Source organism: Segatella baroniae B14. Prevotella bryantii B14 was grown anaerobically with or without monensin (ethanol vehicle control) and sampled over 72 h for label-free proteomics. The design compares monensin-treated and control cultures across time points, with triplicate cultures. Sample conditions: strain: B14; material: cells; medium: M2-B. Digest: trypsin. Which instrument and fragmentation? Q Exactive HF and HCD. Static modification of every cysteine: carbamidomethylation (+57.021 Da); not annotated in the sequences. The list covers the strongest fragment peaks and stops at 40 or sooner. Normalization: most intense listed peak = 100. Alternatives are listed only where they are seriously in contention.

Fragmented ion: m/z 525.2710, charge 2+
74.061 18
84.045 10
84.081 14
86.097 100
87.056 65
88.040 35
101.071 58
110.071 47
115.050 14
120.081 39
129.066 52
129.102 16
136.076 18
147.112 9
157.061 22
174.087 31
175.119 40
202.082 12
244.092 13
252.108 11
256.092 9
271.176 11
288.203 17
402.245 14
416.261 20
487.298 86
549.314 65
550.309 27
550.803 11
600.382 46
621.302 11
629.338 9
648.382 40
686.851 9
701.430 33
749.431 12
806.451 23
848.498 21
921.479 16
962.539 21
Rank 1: GADGTVFNIR - 99%
Monoisotopic mass: 1048.5302 Da
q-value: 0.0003
Protein's organism: Segatella baroniae
Assignments:
- immonium T, 74.061
- immonium L/I, 86.097
- immonium N, 87.056
- immonium D, 88.040
- a2, 101.071
- immonium F, 120.081
- b2, 129.066
- y1, 175.119
- b3, 244.092
- y2-NH3, 271.176
- y2, 288.203
- y3, 402.245
- y4, 549.314
- y5, 648.382
- y6, 749.431
- y7, 806.451
- y8, 921.479